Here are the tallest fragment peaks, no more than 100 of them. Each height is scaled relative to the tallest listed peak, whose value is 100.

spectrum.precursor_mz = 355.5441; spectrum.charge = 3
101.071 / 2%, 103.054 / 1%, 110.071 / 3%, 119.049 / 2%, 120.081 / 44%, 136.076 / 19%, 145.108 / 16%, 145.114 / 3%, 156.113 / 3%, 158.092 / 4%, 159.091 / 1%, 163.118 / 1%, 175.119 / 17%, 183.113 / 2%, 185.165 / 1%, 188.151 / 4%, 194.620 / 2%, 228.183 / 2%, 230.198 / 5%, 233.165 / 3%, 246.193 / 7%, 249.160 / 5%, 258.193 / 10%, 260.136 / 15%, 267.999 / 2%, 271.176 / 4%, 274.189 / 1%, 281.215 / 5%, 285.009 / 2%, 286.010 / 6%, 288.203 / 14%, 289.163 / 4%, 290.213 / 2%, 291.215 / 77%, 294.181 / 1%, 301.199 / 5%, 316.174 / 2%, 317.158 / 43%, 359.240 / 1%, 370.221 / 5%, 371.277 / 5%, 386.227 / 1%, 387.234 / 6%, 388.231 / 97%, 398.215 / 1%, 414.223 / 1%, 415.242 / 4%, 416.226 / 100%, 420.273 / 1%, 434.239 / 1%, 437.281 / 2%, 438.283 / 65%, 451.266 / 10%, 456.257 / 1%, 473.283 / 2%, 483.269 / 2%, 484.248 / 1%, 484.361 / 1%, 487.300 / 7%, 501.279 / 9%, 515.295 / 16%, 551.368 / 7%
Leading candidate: (+144.10)-IENIYLR
P(correct): 50%
Competing matches: (+144.10)-IENIYIR, probability 50%
Neutral mass: 1063.610 Da
Fragment ions for the leading candidate:
- 175.119: y1
- 288.203: y2
- 451.266: y3
- 258.193: b1
- 387.234: b2
- 501.279: b3
- 158.092: y1-NH3
- 271.176: y2-NH3
- 434.239: y3-NH3
- 483.269: b3-H2O
- 484.248: b3-NH3
- 230.198: a1
- 359.240: a2
- 473.283: a3
- 136.076: immonium Y
- 145.108: cleaved tag

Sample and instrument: Sample organism: Mus musculus. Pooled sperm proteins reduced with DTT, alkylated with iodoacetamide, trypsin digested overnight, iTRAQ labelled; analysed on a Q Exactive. Sample conditions: material: sperm; itraq mix: Cmtm4 knockout and wild type. Enzymatic digestion was performed using trypsin. Spectra were acquired on Q Exactive.